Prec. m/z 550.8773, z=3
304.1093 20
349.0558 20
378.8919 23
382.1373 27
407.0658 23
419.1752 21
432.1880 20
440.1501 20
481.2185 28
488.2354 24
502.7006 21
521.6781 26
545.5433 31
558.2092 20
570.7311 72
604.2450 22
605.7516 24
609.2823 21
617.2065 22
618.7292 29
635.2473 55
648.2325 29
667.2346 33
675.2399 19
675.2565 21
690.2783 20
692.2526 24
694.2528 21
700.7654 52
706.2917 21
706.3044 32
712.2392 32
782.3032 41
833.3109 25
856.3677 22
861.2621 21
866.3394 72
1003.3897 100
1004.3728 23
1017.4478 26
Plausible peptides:
1. SYMEHHC(cam)NNSTDR (0.99)
PTMs: carbamidomethylation on C7 | Molecular formula: C64H95N23O25S2 | Calculated mass: 1649.6311 Da | Precursor error: -12.7 ppm | Share of listed intensity explained: 46% | Measured neutral mass: 1649.610 Da | Order not fixed by the main ion series: N8-R13
Fragment annotation: 304.1093 -> STD internal | 382.1373 -> b3 | 521.6781 -> b8-NH3²⁺ | 570.7311 -> y9²⁺ | 635.2473 -> y10²⁺ | 648.2325 -> b5 | 692.2526 -> y11-NH3²⁺ | 700.7654 -> y11²⁺ | 706.3044 -> y6 | 782.3032 -> y12²⁺ | 866.3394 -> y7 | 1003.3897 -> y8

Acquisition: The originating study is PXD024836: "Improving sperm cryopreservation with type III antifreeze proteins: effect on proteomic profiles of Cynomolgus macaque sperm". Enzyme: trypsin. Instrument used: timsTOF Pro.